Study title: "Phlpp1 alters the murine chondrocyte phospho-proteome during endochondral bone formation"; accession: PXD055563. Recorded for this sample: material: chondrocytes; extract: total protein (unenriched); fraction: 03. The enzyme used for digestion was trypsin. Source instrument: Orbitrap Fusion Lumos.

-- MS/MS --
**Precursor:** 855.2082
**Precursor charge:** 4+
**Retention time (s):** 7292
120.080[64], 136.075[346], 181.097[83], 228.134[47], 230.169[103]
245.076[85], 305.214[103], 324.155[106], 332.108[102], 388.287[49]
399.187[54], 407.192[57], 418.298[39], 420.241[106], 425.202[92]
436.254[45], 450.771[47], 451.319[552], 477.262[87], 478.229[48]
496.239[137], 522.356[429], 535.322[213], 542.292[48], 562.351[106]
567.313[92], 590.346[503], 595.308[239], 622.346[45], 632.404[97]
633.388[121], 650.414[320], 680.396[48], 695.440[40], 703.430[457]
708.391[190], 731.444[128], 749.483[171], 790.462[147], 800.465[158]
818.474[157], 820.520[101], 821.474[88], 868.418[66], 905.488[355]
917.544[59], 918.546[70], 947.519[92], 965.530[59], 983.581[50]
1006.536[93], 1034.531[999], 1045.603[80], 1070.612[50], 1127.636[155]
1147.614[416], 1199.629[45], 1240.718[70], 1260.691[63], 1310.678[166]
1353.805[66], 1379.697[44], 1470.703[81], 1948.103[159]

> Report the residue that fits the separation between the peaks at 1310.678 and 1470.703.
The step is 160.025; cysteine (C) with carbamidomethylation has residue mass 160.031 and matches it.

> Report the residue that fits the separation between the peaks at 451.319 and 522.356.
The residue mass of alanine (A) is 71.037, which matches the gap of 71.037.

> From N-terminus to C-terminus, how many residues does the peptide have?
It has 26 residues.

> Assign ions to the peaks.
451.319 -> y1 +K[TMTpro], 522.356 -> y2 +A, 650.414 -> y3 +Q, 749.483 -> y4 +V, 820.520 -> y5 +A, 983.581 -> y6 +Y, 1070.612 -> y7 +S, 1127.636 -> y8 +G, 1240.718 -> y9 +L, 1353.805 -> y10 +L, 1948.103 -> y16, 420.241 -> b1 +[TMTpro]-D, 477.262 -> b2 +G, 590.346 -> b3 +I, 703.430 -> b4 +L, 790.462 -> b5 +S, 905.488 -> b6 +D, 1034.531 -> b7 +E, 1147.614 -> b8 +I, 1310.678 -> b9 +Y, 1470.703 -> b10 +C[Carbamidomethyl], 632.404 -> y3-H2O, 633.388 -> y3-NH3, 562.351 -> a3, 1006.536 -> a7, 228.134 -> internal VQ, 245.076 -> internal DE, 324.155 -> internal PPE, 332.108 -> internal SDE, 399.187 -> internal PETA, 425.202 -> internal PPET, 496.239 -> internal PPETA, 595.308 -> internal PPETAV, 136.075 -> immonium Y, 305.214 -> tag ion

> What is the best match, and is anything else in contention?
[TMTpro]-DGILSDEIYC[Carbamidomethyl]PPETAVLLGSYAVQAK[TMTpro]
Estimated confidence: high